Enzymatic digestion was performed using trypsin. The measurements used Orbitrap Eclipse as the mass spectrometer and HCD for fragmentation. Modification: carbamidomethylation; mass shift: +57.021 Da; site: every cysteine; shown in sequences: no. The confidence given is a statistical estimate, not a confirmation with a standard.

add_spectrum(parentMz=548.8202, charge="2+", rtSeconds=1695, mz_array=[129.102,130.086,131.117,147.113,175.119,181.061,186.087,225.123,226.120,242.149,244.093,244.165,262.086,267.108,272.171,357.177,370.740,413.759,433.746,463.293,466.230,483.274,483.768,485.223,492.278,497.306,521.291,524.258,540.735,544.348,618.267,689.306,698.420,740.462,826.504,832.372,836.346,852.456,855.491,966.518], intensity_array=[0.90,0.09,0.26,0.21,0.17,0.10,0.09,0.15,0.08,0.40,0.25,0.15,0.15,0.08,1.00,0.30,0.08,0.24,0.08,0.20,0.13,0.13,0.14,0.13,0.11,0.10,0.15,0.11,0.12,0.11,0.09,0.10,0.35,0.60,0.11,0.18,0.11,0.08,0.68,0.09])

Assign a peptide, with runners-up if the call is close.
IQDPVTAKPK
Estimated confidence: very high

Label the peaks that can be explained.
mz,ion
129.102,y(1)-H2O
855.491,y(8)
740.462,y(7)
242.149,b(2)
357.177,b(3)
147.113,y(1)
244.165,y(2)
225.123,b(2)-NH3
483.768,y(9)-NH3++
483.274,y(9)-H2O++
544.348,y(5)
492.278,y(9)++
497.306,int PVTAK
130.086,y(1)-NH3
966.518,y(9)-NH3
370.740,y(7)++